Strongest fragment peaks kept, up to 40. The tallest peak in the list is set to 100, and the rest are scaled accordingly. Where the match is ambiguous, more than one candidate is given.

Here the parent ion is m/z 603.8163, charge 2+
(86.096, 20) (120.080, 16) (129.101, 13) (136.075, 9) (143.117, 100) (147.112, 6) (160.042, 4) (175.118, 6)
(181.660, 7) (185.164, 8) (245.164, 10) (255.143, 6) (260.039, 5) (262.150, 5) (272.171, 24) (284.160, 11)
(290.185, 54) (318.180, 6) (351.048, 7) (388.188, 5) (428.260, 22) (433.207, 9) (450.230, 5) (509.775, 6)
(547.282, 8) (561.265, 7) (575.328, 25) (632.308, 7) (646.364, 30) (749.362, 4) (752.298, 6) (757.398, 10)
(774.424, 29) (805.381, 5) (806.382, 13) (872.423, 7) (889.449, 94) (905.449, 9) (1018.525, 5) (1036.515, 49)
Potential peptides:
1. (cam)-LFDQAFGVPR (prob. 0.70)
Precursor neutral mass: 1205.618 Da
Peak labels: 143.117 is a1 | 889.449 is y8 | 290.185 is a2 | 1036.515 is y9 | 646.364 is y6 | 774.424 is y7 | 575.328 is y5 | 272.171 is y2 | 428.260 is y4 | 86.096 is immonium L/I | 120.080 is immonium F | 757.398 is y7-NH3 | 433.207 is b3 | 872.423 is y8-NH3 | 561.265 is b4 | 632.308 is b5 | 175.118 is y1 | 318.180 is b2 | 255.143 is y2-NH3

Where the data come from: Organism(s): Mus musculus. Conditions of this sample: material: keratinocytes; genotype: Cre-inducible TurboID-MAP3K1 transgenic. Proteolysis was carried out with trypsin. Instrument = Orbitrap Eclipse; fragmentation = HCD.